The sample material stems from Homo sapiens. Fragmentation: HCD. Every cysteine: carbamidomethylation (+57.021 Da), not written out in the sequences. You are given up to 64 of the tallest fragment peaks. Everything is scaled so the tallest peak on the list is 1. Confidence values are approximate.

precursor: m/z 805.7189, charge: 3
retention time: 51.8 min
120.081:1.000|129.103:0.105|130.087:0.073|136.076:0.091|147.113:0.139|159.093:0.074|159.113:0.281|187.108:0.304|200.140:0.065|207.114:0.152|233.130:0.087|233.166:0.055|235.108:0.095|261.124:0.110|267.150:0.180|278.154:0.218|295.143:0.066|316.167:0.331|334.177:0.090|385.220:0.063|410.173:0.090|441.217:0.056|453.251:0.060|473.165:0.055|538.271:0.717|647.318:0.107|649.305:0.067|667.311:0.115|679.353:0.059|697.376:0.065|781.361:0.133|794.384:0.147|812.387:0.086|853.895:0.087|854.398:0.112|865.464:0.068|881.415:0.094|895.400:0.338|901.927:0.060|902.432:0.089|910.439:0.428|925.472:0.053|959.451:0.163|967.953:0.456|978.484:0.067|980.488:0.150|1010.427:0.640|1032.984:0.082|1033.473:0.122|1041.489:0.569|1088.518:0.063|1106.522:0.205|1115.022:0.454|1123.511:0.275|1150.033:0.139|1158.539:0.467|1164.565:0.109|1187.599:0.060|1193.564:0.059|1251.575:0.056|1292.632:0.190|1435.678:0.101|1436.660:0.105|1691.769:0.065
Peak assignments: 147.113 (y1 +K), 278.154 (y2 +M), 441.217 (y3 +Y), 538.271 (y4 +P), 667.311 (y5 +E), 781.361 (y6 +N), 895.400 (y7 +N), 1010.427 (y8 +D), 1123.511 (y9 +I), 1251.575 (y10 +Q), 853.895 (y14²⁺), 910.439 (y15²⁺ +L), 967.953 (y16²⁺ +D), 1041.489 (y17²⁺ +F), 1115.022 (y18²⁺ +F), 1158.539 (y19²⁺ +S), 187.108 (b2 +VS), 334.177 (b3 +F), 865.464 (b7), 980.488 (b8 +D), 1164.565 (b10 +PS), 1292.632 (b11 +Q), 129.103 (y1-H2O), 130.087 (y1-NH3), 261.124 (y2-NH3), 649.305 (y5-H2O), 901.927 (y15-NH3²⁺), 1150.033 (y19-NH3²⁺), 316.167 (b3-H2O), 159.113 (a2), 207.114 (internal-SF-CO), 235.108 (internal-SF), 267.150 (internal-FF-CO), 295.143 (internal-FF), 385.220 (internal-DLR), 410.173 (internal-FFD), 473.165 (internal-DNNE), 120.081 (Imm-F), 136.076 (Imm-Y), 854.398 (y14²⁺ 13C), 902.432 (y15-NH3²⁺ 13C)
Top hit: VSFFDLRDPSQIDNNEPYMK 99%
Calculated mass: 2414.1213 Da
Precursor mass error: +5.6 ppm
Explained intensity: 82%
Source protein: Eukaryotic translation initiation factor 3 subunit I (EIF3I, Q13347)
Precursor neutral mass: 2414.135 Da
Order not shown by the fragments: P9-S10